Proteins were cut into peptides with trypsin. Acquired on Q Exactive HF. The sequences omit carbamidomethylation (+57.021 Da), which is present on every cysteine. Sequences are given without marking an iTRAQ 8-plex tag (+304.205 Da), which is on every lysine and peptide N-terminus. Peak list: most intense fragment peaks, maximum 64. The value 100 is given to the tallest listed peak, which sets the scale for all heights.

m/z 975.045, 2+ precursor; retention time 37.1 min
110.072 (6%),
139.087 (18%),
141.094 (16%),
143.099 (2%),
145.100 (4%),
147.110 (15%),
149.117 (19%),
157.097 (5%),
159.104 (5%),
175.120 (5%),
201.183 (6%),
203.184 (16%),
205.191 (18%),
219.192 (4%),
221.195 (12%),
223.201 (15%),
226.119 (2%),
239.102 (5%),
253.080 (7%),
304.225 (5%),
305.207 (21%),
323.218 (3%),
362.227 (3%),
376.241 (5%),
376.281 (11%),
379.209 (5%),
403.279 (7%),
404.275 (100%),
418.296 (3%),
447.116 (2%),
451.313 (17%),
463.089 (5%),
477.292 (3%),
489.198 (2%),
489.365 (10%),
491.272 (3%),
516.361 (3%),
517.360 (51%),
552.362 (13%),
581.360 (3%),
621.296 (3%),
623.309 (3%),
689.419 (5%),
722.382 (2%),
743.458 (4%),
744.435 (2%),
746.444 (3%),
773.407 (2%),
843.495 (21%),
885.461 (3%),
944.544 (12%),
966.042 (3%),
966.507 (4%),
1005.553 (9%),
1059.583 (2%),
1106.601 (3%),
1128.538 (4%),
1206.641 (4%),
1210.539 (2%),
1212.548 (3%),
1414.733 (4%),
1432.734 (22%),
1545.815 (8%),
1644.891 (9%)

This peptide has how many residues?
12 residues in total.

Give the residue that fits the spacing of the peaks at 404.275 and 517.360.
It works out to 113.085, which fits leucine or isoleucine (L/I) (residue mass 113.084).

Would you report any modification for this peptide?
No modification to report.

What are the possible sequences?
1. VLPEFDTPGHTK, probability 99%

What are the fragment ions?
451.31	y1
552.36	y2
689.42	y3
746.44	y4
843.50	y5
944.54	y6
1059.58	y7
1206.64	y8
1432.73	y10
1545.82	y11
773.41	y11++
404.28	b1
517.36	b2
743.46	b4
1005.55	b6
1106.60	b7
1414.73	y10-H2O
376.28	a1
489.37	a2
966.04	precursor-H2O++
489.20	internal PEFD
110.07	Imm-H

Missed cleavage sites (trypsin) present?
No.

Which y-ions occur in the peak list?
y1, y2, y3, y4, y5, y6, y7, y8, y10 and y11.

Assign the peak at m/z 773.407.
Peak at m/z 773.407, assigned y11++: the last 11 residues (LPEFDTPGHTK), charge 2+.

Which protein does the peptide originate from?
beta-N-acetylhexosaminidase (C7M84_009892, A0A423T5V8), residues 260 to 271.